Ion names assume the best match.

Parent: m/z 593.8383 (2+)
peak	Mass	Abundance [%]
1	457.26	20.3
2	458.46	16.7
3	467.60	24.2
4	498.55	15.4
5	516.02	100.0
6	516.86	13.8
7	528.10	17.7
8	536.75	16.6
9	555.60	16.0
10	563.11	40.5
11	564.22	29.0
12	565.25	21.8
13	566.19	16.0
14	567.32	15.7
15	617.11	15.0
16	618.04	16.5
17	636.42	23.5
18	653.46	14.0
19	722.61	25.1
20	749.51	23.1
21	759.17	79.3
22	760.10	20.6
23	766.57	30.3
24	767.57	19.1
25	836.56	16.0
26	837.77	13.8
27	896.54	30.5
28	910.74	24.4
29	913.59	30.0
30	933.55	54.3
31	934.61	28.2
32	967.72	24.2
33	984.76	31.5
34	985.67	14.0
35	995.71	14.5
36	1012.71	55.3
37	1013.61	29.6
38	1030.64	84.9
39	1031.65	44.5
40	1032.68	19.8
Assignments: y(6) at 722.61; y(7) +N at 836.56; y(8) +P at 933.55; y(8)^2 at 467.60; y(9) +P at 1030.64; y(9)^2 at 516.02; b(6) at 653.46; b(7) +L at 766.57; b(8) +F at 913.59; b(9) +V at 1012.71; b(6)-17 at 636.42; b(7)-17 at 749.51; b(8)-17 at 896.54; b(9)-17 at 995.71; b(7) isotope at 767.57; y(8) isotope at 934.61; y(9) isotope at 1031.65
Potential peptides: {"RPPNTSLFVR": "99%"}
Mods: none; Elemental formula: C53H87N17O14; Theoretical neutral mass: 1185.6618 Da; Error: +0.2 ppm; Explained intensity: 54%

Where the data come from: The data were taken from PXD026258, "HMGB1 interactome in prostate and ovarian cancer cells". The sample analysed here came from Homo sapiens. Conditions of this sample: material: cancer cells. The digesting enzyme was trypsin. The fragmentation method was CID, and the measurements were made on LTQ Orbitrap Velos. Low-resolution MS/MS; allow 0.5 m/z on fragment masses.